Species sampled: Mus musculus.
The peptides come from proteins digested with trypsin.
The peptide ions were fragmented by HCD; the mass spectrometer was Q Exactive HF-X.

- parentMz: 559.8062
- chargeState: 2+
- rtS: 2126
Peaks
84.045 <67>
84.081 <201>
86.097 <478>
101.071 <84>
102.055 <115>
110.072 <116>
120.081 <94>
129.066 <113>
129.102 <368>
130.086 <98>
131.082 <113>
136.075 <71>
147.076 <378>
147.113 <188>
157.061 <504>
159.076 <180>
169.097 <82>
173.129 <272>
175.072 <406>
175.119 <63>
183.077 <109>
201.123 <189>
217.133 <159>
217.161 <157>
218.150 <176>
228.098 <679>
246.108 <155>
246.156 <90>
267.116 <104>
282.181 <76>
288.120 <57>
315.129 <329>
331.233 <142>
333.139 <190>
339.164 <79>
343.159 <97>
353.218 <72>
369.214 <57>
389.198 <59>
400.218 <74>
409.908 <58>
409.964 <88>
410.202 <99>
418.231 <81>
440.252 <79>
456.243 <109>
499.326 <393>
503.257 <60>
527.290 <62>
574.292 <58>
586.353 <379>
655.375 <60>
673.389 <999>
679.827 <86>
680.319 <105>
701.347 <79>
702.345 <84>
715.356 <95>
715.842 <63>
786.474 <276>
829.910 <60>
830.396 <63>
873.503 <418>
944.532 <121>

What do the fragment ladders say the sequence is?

Precursor neutral mass is 1117.598 Da (m/z 559.8062, charge state 2+).

y series, read from the C-terminus, starting from water plus a proton (19.018):
y1 147.113: +128.095 = K
y2 218.150: +71.037 = A
y3 331.233: +113.083 = L/I
y5 499.326: +168.093 = a gap consistent with A + P
y6 586.353: +87.027 = S
y7 673.389: +87.036 = S
y8 786.474: +113.085 = L/I
y9 873.503: +87.029 = S
y10 944.532: +71.029 = A
What remains between the final y ion and the whole peptide (MH+)? 174.07 = a gap consistent with S + S

b ions: N-terminus first, starting mass one proton (1.007):
b2 175.072: +174.065 = a gap consistent with A + C, or S + S
b3 246.108: +71.036 = A
b4 333.139: +87.031 = S

Together the steps give <174.065>ASLSS<168.093>LAK, with each open stretch written as its mass. L is written for L/I.

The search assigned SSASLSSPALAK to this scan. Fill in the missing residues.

174.065 = SS (calculated 174.064)
168.093 = PA (calculated 168.090)
Whole peptide: calculated 1117.598 Da, measured 1117.598.

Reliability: 99%
Ions assigned: 84.08 [imm(K-NH3)], 86.10 [imm(L/I)], 129.10 [y1-H2O], 130.09 [y1-NH3], 131.08 [int(SA-CO)], 147.08 [a2], 147.11 [y1], 157.06 [b2-H2O], 159.08 [int(SA)], 169.10 [int(PA)], 175.07 [b2], 201.12 [y2-NH3], 218.15 [y2], 228.10 [b3-H2O], 246.11 [b3], 282.18 [int(PAL)], 315.13 [b4-H2O], 331.23 [y3], 333.14 [b4], 343.16 [int(SSPA)], 353.22 [int(PALA)], 369.21 [int(SPAL)], 499.33 [y5], 586.35 [y6], 655.38 [y7-H2O], 673.39 [y7], 786.47 [y8], 873.50 [y9], 944.53 [y10]